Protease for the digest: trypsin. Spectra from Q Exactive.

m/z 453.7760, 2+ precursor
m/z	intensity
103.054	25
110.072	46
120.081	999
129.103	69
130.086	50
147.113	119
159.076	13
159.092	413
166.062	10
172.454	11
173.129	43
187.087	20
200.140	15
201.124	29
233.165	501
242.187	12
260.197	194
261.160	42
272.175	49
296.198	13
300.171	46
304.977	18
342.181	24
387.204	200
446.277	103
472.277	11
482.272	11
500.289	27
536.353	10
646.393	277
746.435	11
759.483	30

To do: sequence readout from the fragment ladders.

The 2+ precursor ion, m/z 453.7760, has neutral mass 905.537 Da.

The y series goes from the C-terminus, and its starting value is water plus a proton (19.018):
y1 147.113: +128.095 = K
y2 260.197: +113.084 = L/I
y3 446.277: +186.080 = W
y5 646.393: +200.116 = a gap that could be L/I + S, or T + V
y6 759.483: +113.090 = L/I
Intact peptide (MH+) less the final y ion: 147.06 = F

Reading, N- to C-terminus: FL<200.116>WLK (unresolved stretches are given as masses). Any L could be I.

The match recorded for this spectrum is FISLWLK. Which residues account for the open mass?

Gap 200.116 -> SL (200.116)
Peptide mass: 905.537 Da (calculated).

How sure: confident, 99%
Matched peaks:
y1 +K 147.11
y2 +L 260.20
y3 +W 446.28
y5 +SL 646.39
y6 +I 759.48
b2 +FI 261.16
y1-H2O 129.10
y1-NH3 130.09
y2-H2O 242.19
a2 233.17
int IS-CO 173.13
int IS 201.12
int LW-CO 272.18
int LW 300.17
int SLW 387.20
int ISLW 500.29
immonium F 120.08
immonium W 159.09